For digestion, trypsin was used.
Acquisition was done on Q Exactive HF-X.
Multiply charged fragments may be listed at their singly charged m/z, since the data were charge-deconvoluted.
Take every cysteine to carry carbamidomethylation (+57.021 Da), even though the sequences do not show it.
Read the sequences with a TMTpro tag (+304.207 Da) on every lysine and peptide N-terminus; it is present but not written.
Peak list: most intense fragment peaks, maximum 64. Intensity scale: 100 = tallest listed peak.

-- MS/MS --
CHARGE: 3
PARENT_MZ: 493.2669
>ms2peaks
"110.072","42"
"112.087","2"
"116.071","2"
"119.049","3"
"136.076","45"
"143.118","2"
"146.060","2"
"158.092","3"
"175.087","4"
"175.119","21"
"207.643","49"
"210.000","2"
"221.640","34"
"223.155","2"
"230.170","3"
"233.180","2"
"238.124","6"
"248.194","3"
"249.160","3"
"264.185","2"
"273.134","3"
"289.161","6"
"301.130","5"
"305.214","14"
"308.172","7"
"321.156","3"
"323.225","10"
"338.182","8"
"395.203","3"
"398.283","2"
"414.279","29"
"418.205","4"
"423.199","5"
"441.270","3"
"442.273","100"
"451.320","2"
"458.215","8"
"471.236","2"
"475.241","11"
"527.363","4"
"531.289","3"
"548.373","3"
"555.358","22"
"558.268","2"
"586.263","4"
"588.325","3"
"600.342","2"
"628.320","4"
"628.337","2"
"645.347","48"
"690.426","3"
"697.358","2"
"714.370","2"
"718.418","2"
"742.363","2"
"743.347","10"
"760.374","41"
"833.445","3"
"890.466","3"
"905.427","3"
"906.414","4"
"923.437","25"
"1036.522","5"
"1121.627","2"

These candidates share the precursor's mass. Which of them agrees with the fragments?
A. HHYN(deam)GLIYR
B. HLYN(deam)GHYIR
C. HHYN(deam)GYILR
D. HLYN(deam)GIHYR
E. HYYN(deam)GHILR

D, peptide HLYN(deam)GIHYR. The b and y ions that match come to 5 for A, 12 for B, 4 for C, 15 for D and 4 for E.

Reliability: 99%
Fragment ions: b1 = 442.273; y5 = 645.347; imm. Y = 136.076; imm. H = 110.072; y6 = 760.374; b1^2 = 221.640; a1 = 414.279; y7 = 923.437; b2 = 555.358; y1 = 175.119; tag ion = 305.214; y3 = 475.241; y6-NH3 = 743.347; y3-NH3 = 458.215; y2 = 338.182; int. GIH = 308.172; y3^2 = 238.124; int. HY = 301.130; int. N(deam)GIH = 423.199; y8 = 1036.522; a2 = 527.363; y5-NH3 = 628.320; y7-NH3 = 906.414; y1-NH3 = 158.092; int. HY-CO = 273.134; a3 = 690.426; b5 = 890.466; y4 = 588.325; b4 = 833.445; y2-NH3 = 321.156; imm. R-NH3 = 112.087; b3 = 718.418; int. GIHY = 471.236